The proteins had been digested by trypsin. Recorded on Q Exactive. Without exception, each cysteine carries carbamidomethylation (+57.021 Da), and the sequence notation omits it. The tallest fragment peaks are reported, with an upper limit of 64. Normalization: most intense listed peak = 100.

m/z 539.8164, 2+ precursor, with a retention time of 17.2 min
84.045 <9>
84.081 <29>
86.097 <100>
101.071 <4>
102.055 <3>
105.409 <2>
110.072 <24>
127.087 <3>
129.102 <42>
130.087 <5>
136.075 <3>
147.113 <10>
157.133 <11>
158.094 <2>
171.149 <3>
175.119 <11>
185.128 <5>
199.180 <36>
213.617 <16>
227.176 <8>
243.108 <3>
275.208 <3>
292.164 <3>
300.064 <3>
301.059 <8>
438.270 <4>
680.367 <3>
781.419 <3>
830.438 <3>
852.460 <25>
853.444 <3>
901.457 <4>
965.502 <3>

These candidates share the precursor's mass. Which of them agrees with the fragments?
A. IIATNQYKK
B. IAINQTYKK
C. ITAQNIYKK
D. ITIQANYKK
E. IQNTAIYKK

Choice A (IIATNQYKK).

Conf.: confident
Ions assigned:
84.045	imm(Q-NH3)
84.081	imm(K-NH3)
86.097	imm(L/I)
101.071	imm(Q)
129.102	y1-H2O
130.087	y1-NH3
136.075	imm(Y)
147.113	y1
157.133	IA-CO internal
185.128	IA internal
199.180	a2
227.176	b2
243.108	NQ internal
275.208	y2
292.164	YK internal
438.270	y3
680.367	y5
781.419	y6
852.460	y7